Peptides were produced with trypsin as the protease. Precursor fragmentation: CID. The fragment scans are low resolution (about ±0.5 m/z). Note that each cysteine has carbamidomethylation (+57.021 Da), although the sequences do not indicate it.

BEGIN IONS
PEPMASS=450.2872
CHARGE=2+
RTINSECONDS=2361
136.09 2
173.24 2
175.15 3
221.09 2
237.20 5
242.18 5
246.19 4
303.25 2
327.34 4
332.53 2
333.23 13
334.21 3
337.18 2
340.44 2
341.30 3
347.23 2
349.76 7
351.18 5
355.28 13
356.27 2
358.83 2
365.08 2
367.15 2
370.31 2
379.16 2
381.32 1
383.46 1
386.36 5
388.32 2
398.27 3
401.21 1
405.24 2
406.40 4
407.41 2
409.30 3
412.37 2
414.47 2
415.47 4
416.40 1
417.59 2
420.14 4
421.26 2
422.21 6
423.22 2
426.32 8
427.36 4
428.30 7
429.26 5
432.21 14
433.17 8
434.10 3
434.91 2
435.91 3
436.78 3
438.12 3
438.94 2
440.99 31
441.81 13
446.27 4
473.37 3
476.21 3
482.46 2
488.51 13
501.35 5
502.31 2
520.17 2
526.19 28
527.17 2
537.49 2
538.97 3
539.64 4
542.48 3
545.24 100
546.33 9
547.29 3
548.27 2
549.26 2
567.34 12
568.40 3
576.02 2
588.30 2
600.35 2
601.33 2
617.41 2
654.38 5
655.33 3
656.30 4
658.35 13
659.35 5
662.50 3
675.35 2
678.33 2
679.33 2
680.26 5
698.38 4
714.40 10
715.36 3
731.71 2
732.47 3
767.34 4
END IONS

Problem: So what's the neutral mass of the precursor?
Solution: 898.560 Da = 2 × (m/z − 1.00728).

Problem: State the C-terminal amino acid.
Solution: Residue: arginine (R).

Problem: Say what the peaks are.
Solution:
- y1, 175.15
- y2, 246.19
- y3, 333.23
- y4, 446.27
- y5, 545.24
- y6, 658.35
- b3, 242.18
- b4, 355.28
- b6, 567.34
- b7, 654.38
- b4-18, 337.18
- parent-18^2+, 440.99
- b4 isotope, 356.27
- y5 isotope, 546.33
- b6 isotope, 568.40
- y6 isotope, 659.35

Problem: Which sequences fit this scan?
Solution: AGILVLSAR
Est. probability: 99%

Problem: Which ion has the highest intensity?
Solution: The peak at m/z 545.24 belongs to y5, i.e. the last 5 residues (VLSAR), charge 1+.

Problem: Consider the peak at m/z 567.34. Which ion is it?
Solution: m/z 567.34 is b6: the first 6 residues (AGILVL), charge 1+.

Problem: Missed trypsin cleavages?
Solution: Zero missed sites.